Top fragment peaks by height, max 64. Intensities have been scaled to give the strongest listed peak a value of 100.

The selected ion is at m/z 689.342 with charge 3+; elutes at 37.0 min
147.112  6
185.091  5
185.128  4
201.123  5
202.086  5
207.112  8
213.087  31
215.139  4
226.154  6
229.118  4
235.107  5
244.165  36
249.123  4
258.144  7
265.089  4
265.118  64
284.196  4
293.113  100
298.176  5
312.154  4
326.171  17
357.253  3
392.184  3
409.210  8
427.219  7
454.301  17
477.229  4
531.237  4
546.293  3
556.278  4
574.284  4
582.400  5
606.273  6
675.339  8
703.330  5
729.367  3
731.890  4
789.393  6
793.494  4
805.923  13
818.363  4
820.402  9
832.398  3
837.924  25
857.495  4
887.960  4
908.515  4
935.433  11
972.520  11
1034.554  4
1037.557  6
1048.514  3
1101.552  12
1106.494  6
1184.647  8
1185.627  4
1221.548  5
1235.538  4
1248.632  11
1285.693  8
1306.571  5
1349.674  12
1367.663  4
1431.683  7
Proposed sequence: YEVPDITFEDM[+15.9949]QKPLPK (prob. 99%)
Modifications: oxidation on M11; Monoisotopic mass: 2065.0078 Da; Intensity explained: 73%; Protein's organism: Pseudoramibacter alactolyticus; Neutral mass: 2065.004 Da
Annotation:
mz,ion
147.112,y1
185.091,int(PD-CO)
201.123,int(EV-CO)
213.087,int(PD)
215.139,int(IT)
226.154,y2-H2O
229.118,int(EV)
244.165,y2
249.123,int(TF)
265.118,a2
293.113,b2
312.154,int(VPD)
326.171,int(EVP)
357.253,y3
392.184,b3
427.219,int(PDIT)
454.301,y4
574.284,int(PDITF)
582.400,y5
675.339,y11++
703.330,int(PDITFE)
731.890,y12++
789.393,y13++
793.494,y7-CH4SO
805.923,y14-CH4SO++
837.924,y14++
857.495,y7
908.515,y8-CH4SO
972.520,y8
1037.557,y9-CH4SO
1101.552,y9
1248.632,y10
1349.674,y11

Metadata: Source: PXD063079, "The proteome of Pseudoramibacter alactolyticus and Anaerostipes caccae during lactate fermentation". Organisms in this study: Anaerostipes caccae and Pseudoramibacter alactolyticus. Recorded for this sample: material: cells; time: mid-exponential phase. Protein cleavage by trypsin. How were the spectra acquired? On Q Exactive, using HCD.